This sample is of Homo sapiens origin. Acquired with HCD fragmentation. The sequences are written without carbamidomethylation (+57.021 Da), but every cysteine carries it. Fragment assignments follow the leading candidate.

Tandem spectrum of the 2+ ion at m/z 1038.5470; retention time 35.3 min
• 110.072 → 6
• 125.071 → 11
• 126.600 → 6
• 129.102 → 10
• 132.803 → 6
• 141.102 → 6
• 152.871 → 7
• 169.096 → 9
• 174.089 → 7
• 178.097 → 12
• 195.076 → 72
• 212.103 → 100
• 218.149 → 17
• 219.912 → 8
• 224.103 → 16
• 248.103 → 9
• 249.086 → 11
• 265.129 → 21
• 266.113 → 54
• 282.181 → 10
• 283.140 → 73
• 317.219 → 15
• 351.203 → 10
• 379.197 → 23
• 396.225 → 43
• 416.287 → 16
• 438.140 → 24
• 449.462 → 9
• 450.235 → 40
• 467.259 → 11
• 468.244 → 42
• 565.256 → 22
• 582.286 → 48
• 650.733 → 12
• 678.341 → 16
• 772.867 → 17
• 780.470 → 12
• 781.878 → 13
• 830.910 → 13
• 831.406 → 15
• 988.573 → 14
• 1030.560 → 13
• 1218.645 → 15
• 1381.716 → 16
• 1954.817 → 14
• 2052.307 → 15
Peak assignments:
ion	m/z
y2+ +AK	218.149
y3+ +V	317.219
y4+ +V	416.287
y7+ +HQV	780.470
y9+ +HA	988.573
y11+ +TE	1218.645
y12+ +Y	1381.716
b2+ +NP	212.103
b3+ +A	283.140
b4+ +L	396.225
b5+ +A	467.259
b6+ +D	582.286
b15++	830.910
y1-H2O+	129.102
b2-NH3+	195.076
b3-H2O+	265.129
b3-NH3+	266.113
b4-NH3+	379.197
b5-NH3+	450.235
b6-NH3+	565.256
b7-NH3+	678.341
b14-NH3++	772.867
int(PA-CO)	141.102
int(PA)	169.096
int(PAL)	282.181
int(PALAD)	468.244
imm H	110.072
b15++ isotope	831.406
Best match: NPALADIYTEHAHQVVVAK
ID confidence: 0.99
Molecular formula: C93H146N26O28
Monoisotopic mass: 2075.0800 Da
Bond coverage: 12 of 18
Source protein: WD repeat-containing protein 1 (WDR1, O75083)
Residues: 47-65